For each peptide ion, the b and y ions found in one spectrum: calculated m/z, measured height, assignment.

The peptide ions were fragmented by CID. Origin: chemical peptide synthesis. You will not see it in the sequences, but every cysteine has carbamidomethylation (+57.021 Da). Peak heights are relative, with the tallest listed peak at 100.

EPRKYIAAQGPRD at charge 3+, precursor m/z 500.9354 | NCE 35
192.106 1 b3++
194.103 1 y3++
222.614 1 y4++
227.103 1 b2
256.153 1 b4++
286.643 6 y5++
290.146 2 y2
322.162 5 y6++
337.685 3 b5++
357.680 3 y7++
383.204 1 b3
387.199 27 y3
394.227 2 b6++
414.222 7 y8++
429.745 4 b7++
444.220 100 y4
465.264 24 b8++
511.299 15 b4
529.293 7 b9++
557.804 2 b10++
559.801 1 y10++
572.279 68 y5
606.330 2 b11++
643.316 68 y6
674.362 3 b5
684.381 2 b12++
686.378 1 y12++
714.353 65 y7
787.446 6 b6
827.437 5 y8
858.483 3 b7
929.520 2 b8
990.500 1 y9
1057.579 1 b9

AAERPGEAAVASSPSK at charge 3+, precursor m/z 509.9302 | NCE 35
147.113 1 y1
234.145 1 y2
263.143 1 b5++
272.124 1 b3
288.653 1 y6++
331.198 12 y3
338.187 9 y7++
356.175 2 b7++
373.706 3 y8++
391.693 9 b8++
409.224 2 y9++
418.230 15 y4
427.212 46 b9++
428.225 18 b4
473.746 1 y10++
476.746 100 b10++
502.256 1 y11++
505.262 2 y5
525.278 1 b5
550.783 1 y12++
555.781 17 b12++
576.299 60 y6
582.299 1 b6
599.297 3 b13++
628.833 2 y13++
647.823 1 b14++
675.367 20 y7
691.339 2 b15++
693.355 12 y14++
711.342 3 b7
728.873 1 y15++
746.404 3 y8
782.379 5 b8
817.441 1 y9
853.416 19 b9
946.484 1 y10
952.485 1 b10
1023.522 1 b11
1110.554 1 b12
1197.586 1 b13

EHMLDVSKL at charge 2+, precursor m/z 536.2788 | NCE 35
256.120 1 b4++
260.197 20 y2
267.109 24 b2
281.166 4 y5++
313.634 1 b5++
347.229 24 y3
363.168 1 b6++
398.149 28 b3
403.228 3 y7++
406.684 4 b7++
446.297 54 y4
470.731 100 b8++
471.758 33 y8++
511.233 10 b4
561.324 43 y5
626.260 22 b5
674.408 44 y6
725.329 20 b6
805.449 88 y7
812.361 45 b7
940.456 11 b8
942.508 2 y8

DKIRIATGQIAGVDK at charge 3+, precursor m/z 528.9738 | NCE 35
147.113 1 y1
179.110 1 b3++
181.108 1 y3++
244.129 11 b2
245.137 6 y5++
257.161 2 b4++
262.140 13 y2
301.679 3 y6++
313.703 4 b5++
349.221 11 b6++
357.213 20 b3
361.208 5 y3
365.708 2 y7++
394.219 1 y8++
399.745 7 b7++
418.230 37 y4
428.256 11 b8++
444.743 5 y9++
480.261 3 y10++
489.267 92 y5
492.285 48 b9++
513.314 8 b4
548.827 17 b10++
584.346 17 b11++
602.351 58 y6
612.857 12 b12++
614.854 47 y12++
626.398 5 b5
662.391 36 b13++
671.396 100 y13++
697.436 14 b6
719.904 31 b14++
730.409 9 y7
735.444 2 y14++
787.431 19 y8
798.483 6 b7
855.505 7 b8
888.479 12 y9
959.516 2 y10
983.563 13 b9
1072.600 1 y11
1096.647 2 b10
1167.684 1 b11
1224.706 1 b12
1341.785 1 y13

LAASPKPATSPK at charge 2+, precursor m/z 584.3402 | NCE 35
185.128 12 b2
244.166 21 y2
256.166 8 b3
300.671 1 y6++
331.198 6 y3
333.203 1 b7++
343.198 8 b4
364.719 3 y7++
368.721 1 b8++
413.245 19 y8++
419.245 1 b9++
432.245 2 y4
440.250 2 b5
456.761 34 y9++
462.761 1 b10++
492.280 38 y10++
503.282 1 y5
511.287 1 b11++
527.798 42 y11++
568.345 3 b6
600.335 33 y6
665.398 1 b7
728.430 6 y7
736.435 3 b8
825.483 100 y8
837.483 6 b9
912.515 18 y9
924.515 27 b10
983.552 21 y10
1021.568 1 b11
1054.589 1 y11

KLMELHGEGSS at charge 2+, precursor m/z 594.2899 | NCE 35
193.082 2 y2
242.186 3 b2
250.103 2 y3
287.117 1 y6++
308.180 1 b5++
373.227 3 b3
376.710 4 b6++
379.146 1 y4
405.221 1 b7++
408.180 1 y8++
436.167 11 y5
469.742 21 b8++
498.253 22 b9++
502.269 10 b4
530.242 20 y10++
541.769 100 b10++
573.226 29 y6
615.353 9 b5
686.310 13 y7
752.412 32 b6
809.434 4 b7
815.353 8 y8
938.476 6 b8
946.393 15 y9
995.498 4 b9
1059.478 18 y10
1082.530 1 b10

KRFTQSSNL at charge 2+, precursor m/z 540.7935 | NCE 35
246.145 7 y2
267.163 1 b4++
285.203 5 b2
331.193 1 b5++
333.177 3 y3
418.225 6 b7++
420.209 5 y4
432.272 5 b3
475.246 100 b8++
548.267 1 y5
649.315 2 y6
661.378 24 b5
748.410 10 b6
796.384 3 y7
835.442 11 b7
949.485 2 b8
952.485 7 y8

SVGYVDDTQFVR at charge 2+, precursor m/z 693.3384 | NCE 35
244.129 5 b3
274.187 5 y2
383.198 1 y6++
407.193 16 b4
421.256 15 y3
490.246 8 y8++
506.261 15 b5
549.314 9 y4
571.777 5 y9++
600.288 43 y10++
621.288 6 b6
649.822 2 y11++
650.362 14 y5
736.315 4 b7
765.389 16 y6
837.362 3 b8
880.416 100 y7
965.421 5 b9
979.484 88 y8
1112.490 3 b10
1142.548 7 y9
1199.569 42 y10
1211.558 9 b11

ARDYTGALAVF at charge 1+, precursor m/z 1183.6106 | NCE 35
343.172 9 b3
449.276 1 y4
506.236 5 b4
520.313 1 y5
577.334 3 y6
607.283 5 b5
664.305 9 b6
678.382 1 y7
735.342 11 b7
841.445 3 y8
848.426 20 b8
919.463 67 b9
956.472 2 y9
1018.532 100 b10
1112.573 4 y10

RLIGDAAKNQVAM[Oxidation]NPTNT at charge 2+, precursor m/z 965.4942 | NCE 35
270.192 1 b2
335.156 1 y3
383.277 7 b3
432.209 33 y4
440.298 4 b4
470.272 1 b9++
534.301 1 b10++
546.252 13 y5
555.325 100 b5
583.836 2 b11++
617.298 1 y11++
619.354 2 b12++
626.362 13 b6
652.817 3 y12++
688.335 1 y13++
693.287 9 y6
697.399 28 b7
749.893 32 b14++
764.324 12 y7
774.360 1 y15++
798.420 8 b15++
825.494 45 b8
848.944 21 b16++
863.393 5 y8
905.965 95 b17++
939.537 22 b9
991.451 4 y9
1067.596 21 b10
1105.494 9 y10
1166.664 65 b11
1233.589 9 y11
1237.701 29 b12
1304.626 6 y12
1375.663 46 y13
1384.737 22 b13
1490.690 1 y14
1498.779 27 b14
1547.712 4 y15
1660.796 1 y16
1696.880 1 b16
1773.880 1 y17

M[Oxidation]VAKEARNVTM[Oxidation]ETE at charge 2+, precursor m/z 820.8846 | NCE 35
247.111 5 b2
249.108 3 y2
318.148 13 b3
378.151 8 y3
401.716 1 b7++
446.243 3 b4
498.227 1 y8++
508.271 2 b9++
525.186 8 y4
558.795 8 b10++
575.286 11 b5
626.234 15 y5
632.313 27 b11++
646.323 5 b6
662.314 10 y11++
696.834 68 b12++
697.833 30 y12++
725.302 13 y6
747.358 100 b13++
747.367 100 y13++
802.424 28 b7
839.345 2 y7
916.467 5 b8
995.446 12 y8
1015.535 44 b9
1066.483 31 y9
1116.583 14 b10
1195.526 26 y10
1263.618 5 b11
1323.621 13 y11
1392.661 3 b12
1394.658 11 y12
1493.709 1 b13
1493.726 1 y13